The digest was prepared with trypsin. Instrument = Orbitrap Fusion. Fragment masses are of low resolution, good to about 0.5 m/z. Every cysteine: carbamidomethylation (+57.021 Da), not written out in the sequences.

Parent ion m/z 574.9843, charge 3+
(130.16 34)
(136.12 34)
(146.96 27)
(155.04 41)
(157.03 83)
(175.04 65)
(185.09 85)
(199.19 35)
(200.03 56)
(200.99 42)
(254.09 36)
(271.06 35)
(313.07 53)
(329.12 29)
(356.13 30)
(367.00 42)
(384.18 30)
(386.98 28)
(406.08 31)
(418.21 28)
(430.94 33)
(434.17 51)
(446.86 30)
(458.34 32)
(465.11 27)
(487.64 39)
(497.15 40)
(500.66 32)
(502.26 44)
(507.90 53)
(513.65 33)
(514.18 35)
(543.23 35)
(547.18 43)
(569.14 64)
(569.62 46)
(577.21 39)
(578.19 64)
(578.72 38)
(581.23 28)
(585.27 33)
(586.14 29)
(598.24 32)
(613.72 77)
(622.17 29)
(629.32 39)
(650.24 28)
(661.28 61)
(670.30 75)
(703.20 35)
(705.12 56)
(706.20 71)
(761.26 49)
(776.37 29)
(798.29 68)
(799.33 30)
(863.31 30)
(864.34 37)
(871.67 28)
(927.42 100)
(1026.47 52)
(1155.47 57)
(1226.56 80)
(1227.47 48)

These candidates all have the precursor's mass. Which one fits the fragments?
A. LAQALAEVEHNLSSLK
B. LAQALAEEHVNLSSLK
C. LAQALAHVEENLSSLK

Result: A, LAQALAEVEHNLSSLK.

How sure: very high, 99%
Peaks accounted for:
146.96 y1
157.03 a2
185.09 b2
313.07 b3
329.12 y3-H2O
356.13 a4
384.18 b4
434.17 y4
497.15 b5
513.65 y9^2+
547.18 y5
569.14 precursor-H2O^3+
578.19 y10^2+
613.72 y11^2+
661.28 y6
670.30 y12^2+
706.20 y13^2+
798.29 y7
799.33 y7 iso1
927.42 y8
1026.47 y9
1155.47 y10
1226.56 y11
1227.47 y11 iso1